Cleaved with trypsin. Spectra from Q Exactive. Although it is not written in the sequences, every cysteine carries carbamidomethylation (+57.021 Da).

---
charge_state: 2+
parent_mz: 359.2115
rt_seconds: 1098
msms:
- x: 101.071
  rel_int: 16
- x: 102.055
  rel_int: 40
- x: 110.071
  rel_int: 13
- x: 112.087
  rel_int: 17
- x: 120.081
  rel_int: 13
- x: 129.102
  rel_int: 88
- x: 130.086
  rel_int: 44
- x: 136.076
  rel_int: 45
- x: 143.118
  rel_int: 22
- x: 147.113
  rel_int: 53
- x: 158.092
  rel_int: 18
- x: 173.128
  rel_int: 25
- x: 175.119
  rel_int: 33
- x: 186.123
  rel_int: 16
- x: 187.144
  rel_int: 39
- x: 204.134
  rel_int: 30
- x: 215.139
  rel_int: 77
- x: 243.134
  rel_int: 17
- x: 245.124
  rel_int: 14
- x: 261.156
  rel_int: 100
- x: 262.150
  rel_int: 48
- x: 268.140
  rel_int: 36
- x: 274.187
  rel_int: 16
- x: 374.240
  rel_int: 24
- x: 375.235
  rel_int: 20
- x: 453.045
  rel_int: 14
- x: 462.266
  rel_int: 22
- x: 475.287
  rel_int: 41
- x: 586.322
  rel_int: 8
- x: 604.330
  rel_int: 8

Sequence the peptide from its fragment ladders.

The precursor m/z of 359.2115 at charge 2+ translates to a neutral mass of 716.408 Da.

y series (read from the C-terminus; start 19.018, water plus a proton):
y1 147.113: +128.095 = K
y2 204.134: +57.021 = G
y3 261.156: +57.022 = G
y4 374.240: +113.084 = L/I
y5 475.287: +101.047 = T
y6 604.330: +129.043 = E
Beyond the last y ion, up to the whole peptide (MH+): 113.09 = L/I

Matched peptide: LETIGGK. Calculated mass: 716.407 Da. The ladders do not distinguish L from I.

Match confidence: 0.99
What each peak is: y1 (147.113), y2 (204.134), y3 (261.156), y4 (374.240), y5 (475.287), y6 (604.330), b2 (243.134), y1-H2O (129.102), y1-NH3 (130.086), y2-H2O (186.123), y6-H2O (586.322), a2 (215.139), imm(E) (102.055)